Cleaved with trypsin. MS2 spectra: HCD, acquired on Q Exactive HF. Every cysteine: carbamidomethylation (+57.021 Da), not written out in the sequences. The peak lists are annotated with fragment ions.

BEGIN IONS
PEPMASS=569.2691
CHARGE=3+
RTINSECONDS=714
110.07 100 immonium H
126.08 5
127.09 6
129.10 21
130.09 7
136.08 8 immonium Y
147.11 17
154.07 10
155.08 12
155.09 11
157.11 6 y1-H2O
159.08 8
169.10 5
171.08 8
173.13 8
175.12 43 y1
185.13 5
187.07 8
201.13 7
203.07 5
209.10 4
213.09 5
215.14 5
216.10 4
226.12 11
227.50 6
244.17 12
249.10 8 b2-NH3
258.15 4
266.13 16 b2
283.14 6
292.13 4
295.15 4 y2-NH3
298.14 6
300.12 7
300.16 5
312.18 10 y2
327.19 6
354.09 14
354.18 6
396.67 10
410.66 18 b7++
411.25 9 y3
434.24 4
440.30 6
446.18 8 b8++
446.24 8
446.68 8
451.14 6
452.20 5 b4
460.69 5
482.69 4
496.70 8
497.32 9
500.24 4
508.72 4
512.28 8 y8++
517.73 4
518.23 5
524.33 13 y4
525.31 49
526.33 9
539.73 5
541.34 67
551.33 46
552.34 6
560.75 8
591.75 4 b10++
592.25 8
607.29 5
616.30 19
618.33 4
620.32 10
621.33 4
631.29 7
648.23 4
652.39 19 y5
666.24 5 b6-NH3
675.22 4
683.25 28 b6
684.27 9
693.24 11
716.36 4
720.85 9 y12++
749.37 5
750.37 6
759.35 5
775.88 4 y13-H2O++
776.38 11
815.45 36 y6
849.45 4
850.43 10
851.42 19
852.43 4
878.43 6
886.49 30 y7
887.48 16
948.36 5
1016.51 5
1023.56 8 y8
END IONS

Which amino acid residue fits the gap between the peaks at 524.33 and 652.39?
With a residue mass of 128.06, glutamine (Q) matches the gap of 128.06.

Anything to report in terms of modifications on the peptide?
No.

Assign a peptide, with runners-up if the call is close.
HQADACHAYQIVHR (prob. 99%)

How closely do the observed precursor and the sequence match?
Since the calculated m/z is 569.2707, the error works out to -2.8 ppm.